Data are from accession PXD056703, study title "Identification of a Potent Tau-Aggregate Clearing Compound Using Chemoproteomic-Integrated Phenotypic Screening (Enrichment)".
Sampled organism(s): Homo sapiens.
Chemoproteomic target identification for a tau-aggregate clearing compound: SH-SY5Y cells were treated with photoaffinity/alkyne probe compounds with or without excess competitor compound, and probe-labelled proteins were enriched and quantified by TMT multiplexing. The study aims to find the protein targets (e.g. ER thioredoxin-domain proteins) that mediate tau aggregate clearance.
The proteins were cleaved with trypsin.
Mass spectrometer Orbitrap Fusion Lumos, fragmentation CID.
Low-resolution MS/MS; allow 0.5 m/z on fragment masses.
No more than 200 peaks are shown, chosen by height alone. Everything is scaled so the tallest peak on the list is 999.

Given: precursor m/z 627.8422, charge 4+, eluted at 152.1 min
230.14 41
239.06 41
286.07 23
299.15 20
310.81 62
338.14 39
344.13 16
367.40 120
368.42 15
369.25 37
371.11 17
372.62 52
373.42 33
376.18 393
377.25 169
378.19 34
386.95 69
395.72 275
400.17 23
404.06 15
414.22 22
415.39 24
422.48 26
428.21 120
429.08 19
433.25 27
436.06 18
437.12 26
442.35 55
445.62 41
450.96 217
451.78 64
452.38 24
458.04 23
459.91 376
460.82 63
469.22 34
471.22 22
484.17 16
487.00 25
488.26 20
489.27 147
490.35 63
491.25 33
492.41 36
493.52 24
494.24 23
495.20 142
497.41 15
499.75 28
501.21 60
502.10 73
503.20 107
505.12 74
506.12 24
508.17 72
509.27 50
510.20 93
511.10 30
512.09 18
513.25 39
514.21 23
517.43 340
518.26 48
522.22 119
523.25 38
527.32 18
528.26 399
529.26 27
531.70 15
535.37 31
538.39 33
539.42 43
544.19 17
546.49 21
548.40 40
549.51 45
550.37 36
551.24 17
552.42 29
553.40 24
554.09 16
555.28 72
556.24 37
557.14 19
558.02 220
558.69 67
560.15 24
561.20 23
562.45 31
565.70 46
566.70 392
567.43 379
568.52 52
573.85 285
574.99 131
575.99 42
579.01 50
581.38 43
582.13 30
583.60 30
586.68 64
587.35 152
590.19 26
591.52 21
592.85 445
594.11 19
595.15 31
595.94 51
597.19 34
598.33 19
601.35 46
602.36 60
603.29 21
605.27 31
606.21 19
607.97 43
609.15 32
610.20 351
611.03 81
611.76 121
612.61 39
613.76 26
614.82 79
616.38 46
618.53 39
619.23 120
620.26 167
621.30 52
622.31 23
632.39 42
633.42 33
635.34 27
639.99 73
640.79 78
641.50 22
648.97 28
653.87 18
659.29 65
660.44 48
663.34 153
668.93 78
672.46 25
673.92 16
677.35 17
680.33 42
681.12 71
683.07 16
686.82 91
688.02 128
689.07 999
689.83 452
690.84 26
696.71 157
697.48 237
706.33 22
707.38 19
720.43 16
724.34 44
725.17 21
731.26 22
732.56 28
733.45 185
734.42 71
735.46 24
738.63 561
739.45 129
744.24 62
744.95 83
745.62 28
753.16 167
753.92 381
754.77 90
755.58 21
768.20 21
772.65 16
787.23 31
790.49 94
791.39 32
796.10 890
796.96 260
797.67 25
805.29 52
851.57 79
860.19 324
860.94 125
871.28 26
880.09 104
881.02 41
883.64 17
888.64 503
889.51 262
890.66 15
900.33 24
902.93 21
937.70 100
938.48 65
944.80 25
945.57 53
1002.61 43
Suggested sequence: K(+229.16)FDLGQDVIDFTGHALALYR
Confidence: 95%
Formula: C113[13C]4H179N28[15N]O32
Mass error: +0.9 ppm
Bonds covered: 11 of 19
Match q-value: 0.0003
Measured neutral mass: 2507.340 Da
Residues whose order the peaks leave open: K1-D3, I9-H14, Y19-R20
Marked peaks: 338.14 [y2], 367.40 [b4^2], 395.72 [b5^2], 459.91 [b6^2 or y12^3], 517.43 [b7^2], 522.22 [y4], 523.25 [y4+i], 566.70 [b8^2], 573.85 [y15^3], 592.85 [y16^3], 620.26 [b3], 621.30 [b3+i], 635.34 [y5], 686.82 [b17^3], 689.07 [y12^2], 706.33 [y6], 733.45 [b4], 734.42 [b4+i], 738.63 [y13^2], 790.49 [b5], 791.39 [b5+i], 796.10 [y14^2], 860.19 [y15^2], 888.64 [y16^2], 937.70 [b15^2]